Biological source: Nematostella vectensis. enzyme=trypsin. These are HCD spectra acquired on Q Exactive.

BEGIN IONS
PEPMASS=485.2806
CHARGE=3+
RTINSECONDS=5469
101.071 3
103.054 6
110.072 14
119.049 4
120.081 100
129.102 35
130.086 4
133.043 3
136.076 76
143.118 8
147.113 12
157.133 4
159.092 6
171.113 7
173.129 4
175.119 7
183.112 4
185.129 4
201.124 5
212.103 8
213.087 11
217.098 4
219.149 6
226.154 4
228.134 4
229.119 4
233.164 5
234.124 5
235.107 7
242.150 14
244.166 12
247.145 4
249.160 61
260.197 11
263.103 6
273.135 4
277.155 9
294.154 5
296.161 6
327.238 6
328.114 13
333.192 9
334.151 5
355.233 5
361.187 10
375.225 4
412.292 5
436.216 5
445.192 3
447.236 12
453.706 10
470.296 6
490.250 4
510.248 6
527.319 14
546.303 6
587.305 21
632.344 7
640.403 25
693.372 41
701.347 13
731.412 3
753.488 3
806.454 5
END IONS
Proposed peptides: {"GLKIDIINPDDLK": "99%"}
Mods: none; Elemental formula: C65H112N16O21; Calculated monoisotopic mass: 1452.8188 Da; Precursor error: +0.8 ppm; Share of listed intensity explained: 23%; Cleavages seen: 10 of 12; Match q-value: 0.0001; From protein: Polysaccharide biosynthesis domain-containing protein (NEMVEDRAFT_v1g36078, A7RIJ4); Taxon: Nematostella vectensis; Neutral mass: 1452.820 Da
Annotation: y1-H2O+ at 129.102, y1-NH3+ at 130.086, a2+ at 143.118, y1+ at 147.113, b2+ at 171.113, y2+ at 260.197, y5++ at 294.154, y3+ at 375.225, b4+ at 412.292, y4+ at 490.250, b5+ at 527.319, y5+ at 587.305, b6+ at 640.403, y6+ at 701.347, b7+ at 753.488